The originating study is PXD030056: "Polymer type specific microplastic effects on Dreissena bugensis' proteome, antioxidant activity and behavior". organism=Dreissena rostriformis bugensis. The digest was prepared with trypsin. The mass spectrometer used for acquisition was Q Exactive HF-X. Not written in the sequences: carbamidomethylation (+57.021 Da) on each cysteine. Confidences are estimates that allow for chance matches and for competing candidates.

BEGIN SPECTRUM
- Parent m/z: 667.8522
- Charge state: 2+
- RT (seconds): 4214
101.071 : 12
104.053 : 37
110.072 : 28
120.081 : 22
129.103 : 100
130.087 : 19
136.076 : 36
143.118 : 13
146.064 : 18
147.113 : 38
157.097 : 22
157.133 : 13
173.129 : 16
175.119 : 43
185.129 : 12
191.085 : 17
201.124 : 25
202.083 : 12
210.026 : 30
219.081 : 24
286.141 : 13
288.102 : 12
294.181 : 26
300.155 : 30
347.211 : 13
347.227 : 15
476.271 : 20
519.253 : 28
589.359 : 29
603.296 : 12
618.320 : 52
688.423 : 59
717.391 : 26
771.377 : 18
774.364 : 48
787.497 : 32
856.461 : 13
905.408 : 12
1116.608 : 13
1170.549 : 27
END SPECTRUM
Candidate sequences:
* MSSNQVVLETVK (99%)
PTMs: none; Calculated mass: 1333.6912 Da; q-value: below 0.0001; Observed mass: 1333.690 Da; Stretches of unproven order: M1-S2, S3-Q5, T10-V11
Fragment annotation: 129.10 is y1-H2O | 688.42 is y6 | 147.11 is y1 | 104.05 is imm(M) | 787.50 is y7 | 589.36 is y5 | 219.08 is b2 | 476.27 is y4 | 130.09 is y1-NH3 | 191.09 is a2 | 347.23 is y3 | 1116.61 is y10 | 288.10 is b3-H2O | 101.07 is imm(Q)